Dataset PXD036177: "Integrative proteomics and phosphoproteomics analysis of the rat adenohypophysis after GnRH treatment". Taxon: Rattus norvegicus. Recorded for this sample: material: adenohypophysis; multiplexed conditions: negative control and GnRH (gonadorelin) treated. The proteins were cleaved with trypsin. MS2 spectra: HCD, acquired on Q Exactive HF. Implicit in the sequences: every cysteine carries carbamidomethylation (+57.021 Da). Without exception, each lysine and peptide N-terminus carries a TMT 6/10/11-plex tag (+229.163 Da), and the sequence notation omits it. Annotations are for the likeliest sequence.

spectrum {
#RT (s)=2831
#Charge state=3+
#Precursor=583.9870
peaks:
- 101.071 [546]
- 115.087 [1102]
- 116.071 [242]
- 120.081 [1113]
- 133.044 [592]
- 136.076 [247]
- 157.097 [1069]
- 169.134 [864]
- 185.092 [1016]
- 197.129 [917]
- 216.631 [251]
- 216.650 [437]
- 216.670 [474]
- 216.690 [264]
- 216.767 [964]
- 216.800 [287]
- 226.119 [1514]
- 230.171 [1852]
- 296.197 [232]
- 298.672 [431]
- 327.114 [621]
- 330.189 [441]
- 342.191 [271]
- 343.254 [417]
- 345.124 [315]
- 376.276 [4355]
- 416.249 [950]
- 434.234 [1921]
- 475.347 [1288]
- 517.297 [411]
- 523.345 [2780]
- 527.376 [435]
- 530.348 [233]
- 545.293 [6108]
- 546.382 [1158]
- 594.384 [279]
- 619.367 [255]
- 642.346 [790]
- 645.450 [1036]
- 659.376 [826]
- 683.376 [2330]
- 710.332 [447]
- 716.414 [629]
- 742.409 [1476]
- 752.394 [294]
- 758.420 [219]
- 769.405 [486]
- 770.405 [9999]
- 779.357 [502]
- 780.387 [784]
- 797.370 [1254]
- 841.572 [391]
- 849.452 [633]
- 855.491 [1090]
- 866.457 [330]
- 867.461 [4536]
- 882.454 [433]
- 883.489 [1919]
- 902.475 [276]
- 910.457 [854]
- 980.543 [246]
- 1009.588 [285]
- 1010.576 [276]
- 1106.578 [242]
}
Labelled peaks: 101.071 immonium Q, 120.081 immonium F, 133.044 immonium C(cam), 157.097 internal PS-CO, 185.092 internal PS, 226.119 internal PQ, 230.171 tag ion, 327.114 internal PSC-H2O, 342.191 y3 2+, 345.124 internal PSC, 376.276 y1, 416.249 b1, 434.234 y5 2+, 517.297 a2, 523.345 y2, 545.293 b2, 642.346 b3, 683.376 y3, 742.409 a4, 752.394 b4-H2O, 770.405 b4, 849.452 y5-H2O, 855.491 a5, 866.457 b5-NH3, 867.461 y5, 883.489 b5, 980.543 b6
Hits: {"WEPQLPSCFK": 0.99}
Calculated monoisotopic mass: 1748.9326 Da
Matched intensity: 71%
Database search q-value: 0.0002
Precursor neutral mass: 1748.939 Da
Order not fixed by the main ion series: none